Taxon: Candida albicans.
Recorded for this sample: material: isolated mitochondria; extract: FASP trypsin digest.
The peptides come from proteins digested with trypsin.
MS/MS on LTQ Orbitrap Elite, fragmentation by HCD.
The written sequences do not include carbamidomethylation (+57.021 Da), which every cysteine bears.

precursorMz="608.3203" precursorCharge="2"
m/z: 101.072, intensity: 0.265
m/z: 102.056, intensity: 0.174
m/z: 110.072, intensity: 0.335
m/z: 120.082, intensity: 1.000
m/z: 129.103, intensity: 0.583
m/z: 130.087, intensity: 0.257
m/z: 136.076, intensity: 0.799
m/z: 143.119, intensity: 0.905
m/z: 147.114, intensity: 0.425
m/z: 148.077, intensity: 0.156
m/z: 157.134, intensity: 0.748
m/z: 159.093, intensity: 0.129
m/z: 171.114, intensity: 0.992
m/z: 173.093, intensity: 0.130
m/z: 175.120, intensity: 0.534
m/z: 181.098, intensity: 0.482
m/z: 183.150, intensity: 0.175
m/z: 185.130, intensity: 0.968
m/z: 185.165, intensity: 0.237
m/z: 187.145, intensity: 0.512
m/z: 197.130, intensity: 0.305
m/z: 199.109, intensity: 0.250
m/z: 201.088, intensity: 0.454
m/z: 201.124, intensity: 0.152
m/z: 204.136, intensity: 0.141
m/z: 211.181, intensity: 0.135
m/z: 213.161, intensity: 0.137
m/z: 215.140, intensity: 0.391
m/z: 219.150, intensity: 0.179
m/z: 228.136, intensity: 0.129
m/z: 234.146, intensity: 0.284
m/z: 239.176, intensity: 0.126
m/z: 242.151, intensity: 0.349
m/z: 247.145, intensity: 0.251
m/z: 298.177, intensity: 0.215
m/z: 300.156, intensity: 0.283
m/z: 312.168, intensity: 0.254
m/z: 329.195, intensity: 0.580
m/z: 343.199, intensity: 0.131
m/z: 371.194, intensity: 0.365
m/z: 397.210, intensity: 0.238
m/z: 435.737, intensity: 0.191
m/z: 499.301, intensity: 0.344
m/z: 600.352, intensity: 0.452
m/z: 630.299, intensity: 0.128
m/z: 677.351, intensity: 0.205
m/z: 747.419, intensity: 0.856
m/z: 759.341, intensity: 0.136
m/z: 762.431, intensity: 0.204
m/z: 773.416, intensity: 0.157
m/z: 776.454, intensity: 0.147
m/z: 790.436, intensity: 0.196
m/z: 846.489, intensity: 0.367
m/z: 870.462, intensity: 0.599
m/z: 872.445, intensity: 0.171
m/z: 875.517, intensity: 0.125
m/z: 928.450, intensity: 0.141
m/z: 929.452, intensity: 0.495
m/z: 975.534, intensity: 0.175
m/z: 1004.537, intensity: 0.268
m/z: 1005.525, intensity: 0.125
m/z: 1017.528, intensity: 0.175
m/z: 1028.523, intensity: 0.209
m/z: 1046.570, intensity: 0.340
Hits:
  PTFPSHNFIR (prob. 75%)
Peak labels: 175.120 (y1), 773.416 (y6), 870.462 (y7), 435.737 (y7^2+), 1017.528 (y8), 199.109 (b2), 928.450 (b8), 181.098 (b2-18), 171.114 (a2), 110.072 (H immonium), 120.082 (F immonium)